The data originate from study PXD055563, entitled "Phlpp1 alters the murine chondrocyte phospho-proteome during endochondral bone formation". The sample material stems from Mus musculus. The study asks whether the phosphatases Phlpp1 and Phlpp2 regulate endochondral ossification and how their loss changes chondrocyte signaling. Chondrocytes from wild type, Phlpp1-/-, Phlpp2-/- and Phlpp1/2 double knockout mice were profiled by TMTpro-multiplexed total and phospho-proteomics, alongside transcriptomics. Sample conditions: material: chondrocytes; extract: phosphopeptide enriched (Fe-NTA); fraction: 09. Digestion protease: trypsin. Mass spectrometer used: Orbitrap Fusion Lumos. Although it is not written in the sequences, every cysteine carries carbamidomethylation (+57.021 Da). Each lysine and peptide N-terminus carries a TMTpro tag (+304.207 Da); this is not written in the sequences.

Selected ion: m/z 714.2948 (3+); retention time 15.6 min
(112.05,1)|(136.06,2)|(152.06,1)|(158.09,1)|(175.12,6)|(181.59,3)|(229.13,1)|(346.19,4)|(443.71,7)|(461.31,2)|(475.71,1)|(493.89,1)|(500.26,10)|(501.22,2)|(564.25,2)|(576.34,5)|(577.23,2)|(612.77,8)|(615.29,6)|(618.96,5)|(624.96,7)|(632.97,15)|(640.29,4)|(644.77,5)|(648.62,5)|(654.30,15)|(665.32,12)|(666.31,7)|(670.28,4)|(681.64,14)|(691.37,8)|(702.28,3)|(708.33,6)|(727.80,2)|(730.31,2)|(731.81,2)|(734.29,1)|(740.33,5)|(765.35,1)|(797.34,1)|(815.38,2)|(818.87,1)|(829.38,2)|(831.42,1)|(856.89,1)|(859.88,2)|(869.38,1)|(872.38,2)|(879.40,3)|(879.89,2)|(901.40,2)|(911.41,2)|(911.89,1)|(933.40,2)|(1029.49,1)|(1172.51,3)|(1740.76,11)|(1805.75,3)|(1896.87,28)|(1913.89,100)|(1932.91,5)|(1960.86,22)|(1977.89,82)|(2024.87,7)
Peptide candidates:
- RDDAS[+79.9663]M[+15.9949]DRDDNQM[+15.9949]R | strong, 90%
Theoretical neutral mass: 2139.8635 Da | Precursor mass error: -0.5 ppm | Matched intensity: 16%
Assignments: y1-NH3+ 158.09; y1+ 175.12; b3++ 346.19; y7-CH4SO++ 443.71; b1+ 461.31; y7++ 475.71; y4-CH4SO+ 500.26; y4+ 564.25; b2+ 576.34; y5-CH4SO+ 615.29; p-H3PO4+++ 681.64; b3+ 691.37; y6-CH4SO+ 730.31; y12-H3PO4++ 734.29; b10-H3PO4++ 740.33; b11-H3PO4++ 797.34; b5-H3PO4+ 831.42